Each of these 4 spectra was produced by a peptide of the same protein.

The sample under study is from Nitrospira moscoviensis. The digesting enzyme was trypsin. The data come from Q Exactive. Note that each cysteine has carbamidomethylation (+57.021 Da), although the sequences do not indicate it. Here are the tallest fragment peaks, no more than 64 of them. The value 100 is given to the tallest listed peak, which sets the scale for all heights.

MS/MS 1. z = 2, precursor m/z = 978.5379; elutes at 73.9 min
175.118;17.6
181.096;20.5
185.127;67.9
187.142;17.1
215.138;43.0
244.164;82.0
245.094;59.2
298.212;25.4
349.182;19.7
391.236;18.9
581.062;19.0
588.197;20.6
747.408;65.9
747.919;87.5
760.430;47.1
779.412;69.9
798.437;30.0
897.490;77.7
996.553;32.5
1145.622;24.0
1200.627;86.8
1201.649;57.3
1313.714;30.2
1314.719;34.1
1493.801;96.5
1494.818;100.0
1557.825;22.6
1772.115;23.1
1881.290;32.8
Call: LAITPM[Oxidation]IGFVHGQLLSSR
Confidence: 99%
Fragment ions:
175.118	y1+
185.127	b2+
187.142	int IT-CO
215.138	int IT
245.094	int PM[Oxidation]
298.212	b3+
349.182	y3+
747.408	y14-CH4SO++
747.919	b14++
760.430	y7+
779.412	y14++
897.490	y8+
996.553	y9+
1200.627	y11+
1313.714	y12+
1314.719	y12+ isotope
1494.818	b14+
1557.825	y14+

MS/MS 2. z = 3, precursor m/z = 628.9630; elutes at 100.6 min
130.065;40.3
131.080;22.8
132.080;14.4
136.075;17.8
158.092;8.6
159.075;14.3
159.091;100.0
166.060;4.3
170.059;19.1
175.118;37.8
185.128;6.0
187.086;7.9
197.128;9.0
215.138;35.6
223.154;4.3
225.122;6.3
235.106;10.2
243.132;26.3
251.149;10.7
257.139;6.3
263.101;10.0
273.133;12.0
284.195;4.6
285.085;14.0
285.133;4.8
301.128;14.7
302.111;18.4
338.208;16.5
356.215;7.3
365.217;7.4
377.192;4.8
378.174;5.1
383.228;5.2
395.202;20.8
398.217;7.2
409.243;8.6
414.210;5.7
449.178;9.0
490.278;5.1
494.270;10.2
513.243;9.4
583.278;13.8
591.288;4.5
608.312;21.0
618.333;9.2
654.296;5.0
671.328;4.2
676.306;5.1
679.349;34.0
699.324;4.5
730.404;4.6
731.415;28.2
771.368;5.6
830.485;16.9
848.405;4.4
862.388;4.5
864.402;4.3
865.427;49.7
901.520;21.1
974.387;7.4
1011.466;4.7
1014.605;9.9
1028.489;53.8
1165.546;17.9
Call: GTWDFLHYWANVGYR
Confidence: 99%
Fragment ions:
131.080	a2+
136.075	immonium Y
158.092	y1-NH3+
159.075	b2+
159.091	immonium W
175.118	y1+
223.154	int LH-CO
235.106	int DF-CO
251.149	int LH
263.101	int DF
273.133	int HY-CO
301.128	int HY
302.111	int WD
377.192	y3-H2O+
378.174	y3-NH3+
395.202	y3+
398.217	int FLH
414.210	int LHY
449.178	int WDF
494.270	y4+
513.243	int DFLH
583.278	y9++
591.288	y5-NH3+
608.312	y5+
679.349	y6+
848.405	y7-NH3+
865.427	y7+
1011.466	y8-NH3+
1028.489	y8+
1165.546	y9+

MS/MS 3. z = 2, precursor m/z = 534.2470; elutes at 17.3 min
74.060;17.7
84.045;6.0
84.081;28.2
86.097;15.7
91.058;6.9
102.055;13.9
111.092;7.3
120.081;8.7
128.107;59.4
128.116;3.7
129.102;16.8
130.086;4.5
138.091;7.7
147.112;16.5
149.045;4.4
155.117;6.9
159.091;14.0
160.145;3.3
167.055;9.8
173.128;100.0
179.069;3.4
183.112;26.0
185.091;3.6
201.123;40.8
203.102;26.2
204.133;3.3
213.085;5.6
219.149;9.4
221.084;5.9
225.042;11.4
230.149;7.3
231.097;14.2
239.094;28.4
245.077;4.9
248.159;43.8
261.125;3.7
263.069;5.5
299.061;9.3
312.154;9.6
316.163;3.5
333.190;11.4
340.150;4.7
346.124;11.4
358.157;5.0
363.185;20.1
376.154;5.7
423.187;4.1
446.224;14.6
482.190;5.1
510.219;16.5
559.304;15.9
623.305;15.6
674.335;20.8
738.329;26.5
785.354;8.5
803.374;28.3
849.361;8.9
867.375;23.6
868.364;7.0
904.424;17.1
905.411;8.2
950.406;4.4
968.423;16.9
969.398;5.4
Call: VTEDLM[Oxidation]DTK
Confidence: 99%
Fragment ions:
74.060	immonium T
84.045	immonium E-H2O
84.081	immonium K-NH3
86.097	immonium L/I
102.055	immonium E
129.102	y1-H2O+
130.086	y1-NH3+
147.112	y1+
173.128	a2+
183.112	b2-H2O+
201.123	b2+
203.102	int TE-CO
213.085	int TE-H2O
230.149	y2-H2O+
231.097	int TE
245.077	int ED
248.159	y2+
261.125	int LM[Oxidation]
263.069	int M[Oxidation]D
312.154	y5++
340.150	int EDL-H2O
346.124	int TED
358.157	int EDL
363.185	y3+
376.154	int DLM[Oxidation]
446.224	y4-CH4SO+
510.219	y4+
559.304	y5-CH4SO+
623.305	y5+
674.335	y6-CH4SO+
738.329	y6+
803.374	y7-CH4SO+
849.361	y7-H2O+
867.375	y7+
904.424	y8-CH4SO+
950.406	y8-H2O+
968.423	y8+

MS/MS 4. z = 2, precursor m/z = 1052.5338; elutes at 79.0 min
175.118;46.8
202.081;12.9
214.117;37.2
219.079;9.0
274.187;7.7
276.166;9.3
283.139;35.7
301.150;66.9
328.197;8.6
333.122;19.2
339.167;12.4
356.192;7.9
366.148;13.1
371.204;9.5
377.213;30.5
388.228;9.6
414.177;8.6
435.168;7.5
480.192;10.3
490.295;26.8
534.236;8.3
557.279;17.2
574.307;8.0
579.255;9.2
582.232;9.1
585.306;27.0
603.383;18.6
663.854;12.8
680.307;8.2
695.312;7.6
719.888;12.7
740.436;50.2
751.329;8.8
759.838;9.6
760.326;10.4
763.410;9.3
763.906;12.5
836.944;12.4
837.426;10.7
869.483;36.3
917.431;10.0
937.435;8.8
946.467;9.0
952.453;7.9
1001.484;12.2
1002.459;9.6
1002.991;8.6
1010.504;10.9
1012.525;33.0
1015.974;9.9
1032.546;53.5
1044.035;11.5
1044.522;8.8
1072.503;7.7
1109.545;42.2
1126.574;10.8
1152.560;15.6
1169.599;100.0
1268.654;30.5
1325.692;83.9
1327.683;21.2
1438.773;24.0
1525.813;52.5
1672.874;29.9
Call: VNSMFSLGVHYEHLLTTR
Confidence: 99%
Fragment ions:
175.118	y1+
202.081	int NS
214.117	b2+
219.079	int SM
276.166	y2+
283.139	b3-H2O+
301.150	b3+
333.122	int NSM
366.148	int SMF
377.213	y3+
414.177	b4-H2O+
480.192	int NSMF
490.295	y4+
579.255	b5+
585.306	y9++
603.383	y5+
719.888	y12++
740.436	y6+
763.410	y13++
763.906	y13++ isotope
836.944	y14++
869.483	y7+
1002.991	y17++
1032.546	y8+
1044.035	parent-NH3++
1152.560	y9-NH3+
1169.599	y9+
1268.654	y10+
1325.692	y11+
1438.773	y12+
1525.813	y13+
1672.874	y14+

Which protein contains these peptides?
Uncharacterized protein (NITMOv2_1266, A0A0K2G9Z6).

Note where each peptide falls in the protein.
VTEDLMDTK (62-70), LAITPMIGFVHGQLLSSR (141-158), GTWDFLHYWANVGYR (238-252), VNSMFSLGVHYEHLLTTR (253-270).

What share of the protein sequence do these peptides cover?
19% coverage, from 60 of 322 residues.